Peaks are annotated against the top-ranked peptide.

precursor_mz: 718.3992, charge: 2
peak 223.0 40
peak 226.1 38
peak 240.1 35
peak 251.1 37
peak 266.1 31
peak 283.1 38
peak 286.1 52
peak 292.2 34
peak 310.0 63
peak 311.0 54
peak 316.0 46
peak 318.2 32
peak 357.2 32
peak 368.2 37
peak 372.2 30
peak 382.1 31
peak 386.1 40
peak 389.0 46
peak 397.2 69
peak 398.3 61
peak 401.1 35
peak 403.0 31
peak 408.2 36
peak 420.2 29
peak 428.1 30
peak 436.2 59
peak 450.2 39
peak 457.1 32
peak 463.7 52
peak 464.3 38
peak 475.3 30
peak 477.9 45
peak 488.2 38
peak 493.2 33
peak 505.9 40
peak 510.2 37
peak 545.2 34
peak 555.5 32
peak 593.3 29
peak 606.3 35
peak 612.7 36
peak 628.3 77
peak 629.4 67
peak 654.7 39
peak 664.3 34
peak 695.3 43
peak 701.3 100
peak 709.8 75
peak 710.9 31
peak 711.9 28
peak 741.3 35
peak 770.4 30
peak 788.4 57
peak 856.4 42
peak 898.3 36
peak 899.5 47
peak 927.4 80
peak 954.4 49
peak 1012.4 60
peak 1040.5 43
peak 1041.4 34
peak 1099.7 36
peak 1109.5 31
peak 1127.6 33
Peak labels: b2 at 286.1; y3 at 397.2; b8++ at 428.1; y4 at 510.2; b6 at 628.3; y6 at 695.3; b7 at 741.3
Peptide matches:
1. ERISAAINALSYK	very high
Formula: C63H106N18O20
Bonds covered: 6 of 12
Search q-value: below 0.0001
Protein match: Uncharacterized oxidoreductase YcsN (ycsN, P42972)
Position in protein: 269-281
Taxon: Bacillus subtilis
Neutral mass: 1434.784 Da

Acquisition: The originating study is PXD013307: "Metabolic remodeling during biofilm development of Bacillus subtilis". Organism: Bacillus subtilis subsp. subtilis NCIB 3610 = ATCC 6051 = DSM 10. The sample: strain: NCIB 3610; material: pellicle biofilm cells; time: 32 h. Cleaved with trypsin. The technique used to fragment the peptides was HCD. Expect fragment mass errors of up to 0.5 m/z.